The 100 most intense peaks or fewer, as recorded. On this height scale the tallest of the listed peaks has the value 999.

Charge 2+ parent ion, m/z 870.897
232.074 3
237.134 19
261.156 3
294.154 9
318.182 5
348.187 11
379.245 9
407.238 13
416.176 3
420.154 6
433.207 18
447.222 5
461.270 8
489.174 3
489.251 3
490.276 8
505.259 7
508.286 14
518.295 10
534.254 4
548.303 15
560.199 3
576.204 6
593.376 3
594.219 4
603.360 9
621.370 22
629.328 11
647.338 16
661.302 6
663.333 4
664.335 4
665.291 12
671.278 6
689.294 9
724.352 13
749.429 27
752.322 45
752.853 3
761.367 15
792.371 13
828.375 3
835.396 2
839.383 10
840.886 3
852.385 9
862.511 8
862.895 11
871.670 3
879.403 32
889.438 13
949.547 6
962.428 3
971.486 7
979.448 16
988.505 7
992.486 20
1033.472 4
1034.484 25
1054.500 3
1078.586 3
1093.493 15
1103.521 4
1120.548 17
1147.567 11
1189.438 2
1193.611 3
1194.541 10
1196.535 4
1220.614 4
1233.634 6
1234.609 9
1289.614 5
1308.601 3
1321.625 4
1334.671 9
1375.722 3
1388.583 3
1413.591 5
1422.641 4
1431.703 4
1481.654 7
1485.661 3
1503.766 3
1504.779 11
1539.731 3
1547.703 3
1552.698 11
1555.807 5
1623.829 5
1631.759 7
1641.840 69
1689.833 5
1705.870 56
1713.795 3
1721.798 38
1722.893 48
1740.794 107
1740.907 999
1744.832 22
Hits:
* STAC[+57.0215]SSIYFTM[+15.9949]ESLK (prob. 80%)
Precursor neutral mass: 1739.779 Da
Identified fragments:
ion	m/z
y6	724.352
y8	1034.484
y9	1147.567
y10	1234.609
y11	1321.625
y12	1481.654
y13	1552.698
b4	420.154
b6	594.219
b5-H2O	489.174
b6-H2O	576.204
b7-H2O	689.294

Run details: Organism of origin: Mus musculus. Experimental condition: treatment: proximity-dependent biotinylation of Lima1 interactors; extract: anti-biotin antibody enrichment of biotinylated peptides. Protein digestion was performed with trypsin. Data acquired on timsTOF Pro. Fragment peaks have been charge-reduced to 1+ wherever their charge could be determined.